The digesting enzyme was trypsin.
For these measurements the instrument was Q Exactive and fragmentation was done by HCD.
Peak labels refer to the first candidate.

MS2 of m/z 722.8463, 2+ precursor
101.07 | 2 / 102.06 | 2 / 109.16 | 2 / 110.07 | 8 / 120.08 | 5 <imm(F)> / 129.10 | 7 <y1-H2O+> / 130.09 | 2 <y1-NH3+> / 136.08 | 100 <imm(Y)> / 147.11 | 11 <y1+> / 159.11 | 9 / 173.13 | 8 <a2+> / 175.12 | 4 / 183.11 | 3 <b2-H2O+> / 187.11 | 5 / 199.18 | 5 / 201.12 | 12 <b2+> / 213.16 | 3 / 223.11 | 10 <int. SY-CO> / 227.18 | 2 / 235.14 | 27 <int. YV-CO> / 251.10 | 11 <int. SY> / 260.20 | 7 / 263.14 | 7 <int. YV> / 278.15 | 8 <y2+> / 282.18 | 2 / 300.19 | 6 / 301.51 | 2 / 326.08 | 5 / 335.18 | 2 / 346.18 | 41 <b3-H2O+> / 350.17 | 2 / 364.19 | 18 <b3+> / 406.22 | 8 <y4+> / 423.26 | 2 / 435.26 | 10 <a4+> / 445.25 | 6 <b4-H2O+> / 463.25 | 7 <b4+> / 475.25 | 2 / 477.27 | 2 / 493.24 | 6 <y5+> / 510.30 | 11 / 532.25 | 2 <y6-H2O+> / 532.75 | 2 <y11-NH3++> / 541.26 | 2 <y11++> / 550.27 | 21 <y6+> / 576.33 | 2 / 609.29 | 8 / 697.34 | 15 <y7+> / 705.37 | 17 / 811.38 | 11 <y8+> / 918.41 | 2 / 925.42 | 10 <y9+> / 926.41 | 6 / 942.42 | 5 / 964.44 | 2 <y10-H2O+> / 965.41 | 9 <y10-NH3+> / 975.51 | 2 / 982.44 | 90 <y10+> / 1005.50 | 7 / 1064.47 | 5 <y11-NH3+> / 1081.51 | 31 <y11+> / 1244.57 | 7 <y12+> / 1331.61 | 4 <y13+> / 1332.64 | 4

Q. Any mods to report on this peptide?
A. Negative.

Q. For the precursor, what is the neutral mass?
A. From (m/z − 1.00728) × 2 we get 1443.678 Da.

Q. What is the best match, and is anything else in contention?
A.
#1 LSYVGNNFGSGAMK, probability 0.99

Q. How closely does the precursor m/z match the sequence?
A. theoretical_mz=722.8481; error=-2.5 ppm.

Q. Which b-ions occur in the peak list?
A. b2, b3 and b4.